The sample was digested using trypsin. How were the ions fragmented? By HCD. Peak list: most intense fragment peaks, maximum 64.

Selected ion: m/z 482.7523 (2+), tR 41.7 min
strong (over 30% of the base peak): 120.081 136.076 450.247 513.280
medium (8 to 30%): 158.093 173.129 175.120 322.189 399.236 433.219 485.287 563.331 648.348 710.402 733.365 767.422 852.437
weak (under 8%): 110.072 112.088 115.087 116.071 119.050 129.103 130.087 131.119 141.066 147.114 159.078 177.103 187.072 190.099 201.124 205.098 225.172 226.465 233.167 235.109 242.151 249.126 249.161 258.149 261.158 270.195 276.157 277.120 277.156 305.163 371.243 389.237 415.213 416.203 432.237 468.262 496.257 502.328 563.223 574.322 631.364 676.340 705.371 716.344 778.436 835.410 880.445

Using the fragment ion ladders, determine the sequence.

Precursor m/z = 482.7523, charge = 2+, neutral mass = 963.490 Da.

y ladder (C-terminus first), start = water + proton (19.018):
y1 147.114: +128.096 = K
y2 276.157: +129.043 = E
y3 389.237: +113.080 = L/I
y4 502.328: +113.091 = L/I
y5 631.364: +129.036 = E
y6 778.436: +147.072 = F
Beyond the last y ion, up to the whole peptide (MH+): 186.06 = a gap that fits W, or A + D, or E + G (order open)

Together the steps give {186.06}FELLEK, with each open stretch written as its mass. Read L as L or I.

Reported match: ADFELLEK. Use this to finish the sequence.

186.06 = AD (calculated 186.064)
Calculated mass 963.491 Da; observed 963.490 Da.

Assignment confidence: 0.99
Fragment annotation:
| m/z | ion |
|---|---|
| 120.081 | immonium F |
| 129.103 | y1-18 |
| 130.087 | y1-17 |
| 147.114 | y1 |
| 159.078 | a2 |
| 187.072 | b2 |
| 258.149 | y2-18 |
| 276.157 | y2 |
| 389.237 | y3 |
| 502.328 | y4 |
| 631.364 | y5 |
| 778.436 | y6 |